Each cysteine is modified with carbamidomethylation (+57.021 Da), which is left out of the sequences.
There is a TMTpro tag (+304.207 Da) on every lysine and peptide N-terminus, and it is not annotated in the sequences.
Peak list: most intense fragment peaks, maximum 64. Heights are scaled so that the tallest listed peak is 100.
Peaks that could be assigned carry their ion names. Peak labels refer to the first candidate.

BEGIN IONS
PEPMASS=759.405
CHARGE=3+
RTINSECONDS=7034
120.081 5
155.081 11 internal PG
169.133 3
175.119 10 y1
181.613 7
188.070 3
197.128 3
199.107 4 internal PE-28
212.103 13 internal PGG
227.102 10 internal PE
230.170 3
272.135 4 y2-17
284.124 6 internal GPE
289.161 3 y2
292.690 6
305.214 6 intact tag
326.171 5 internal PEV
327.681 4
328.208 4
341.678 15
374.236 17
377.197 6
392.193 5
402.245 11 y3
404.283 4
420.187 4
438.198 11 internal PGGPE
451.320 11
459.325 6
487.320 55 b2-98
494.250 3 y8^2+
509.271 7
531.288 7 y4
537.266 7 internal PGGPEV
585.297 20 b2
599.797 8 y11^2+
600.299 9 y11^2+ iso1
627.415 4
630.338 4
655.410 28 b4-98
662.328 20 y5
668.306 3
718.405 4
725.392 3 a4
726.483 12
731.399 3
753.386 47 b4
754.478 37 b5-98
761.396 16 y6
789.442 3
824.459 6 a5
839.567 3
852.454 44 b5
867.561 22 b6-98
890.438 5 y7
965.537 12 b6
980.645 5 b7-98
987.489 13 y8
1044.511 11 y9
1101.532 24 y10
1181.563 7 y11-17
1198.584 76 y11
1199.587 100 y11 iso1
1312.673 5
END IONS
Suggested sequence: S[Phospho]LPAVLLPGGPEVMELNR
Est. probability: 0.99
Monoisotopic mass: 2275.1972 Da
Bonds covered: 15 of 17
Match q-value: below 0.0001
Source protein: Rho guanine nucleotide exchange factor 28 (ARHGEF28, Q8N1W1)
Position in protein: 1538-1555
Protein's organism: Homo sapiens
Measured neutral mass: 2275.193 Da
Residues the ladder does not order: S1-L2, P3-A4

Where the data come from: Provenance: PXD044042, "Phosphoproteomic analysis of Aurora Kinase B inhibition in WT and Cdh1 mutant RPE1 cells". The sample analysed here came from Homo sapiens. The sample: strain: RPE1; material: cells; tmt mix: wild type and Cdh1 mutant, barasertib and untreated. The digest was prepared with trypsin. Tandem mass spectra were obtained on Orbitrap Eclipse by means of HCD fragmentation.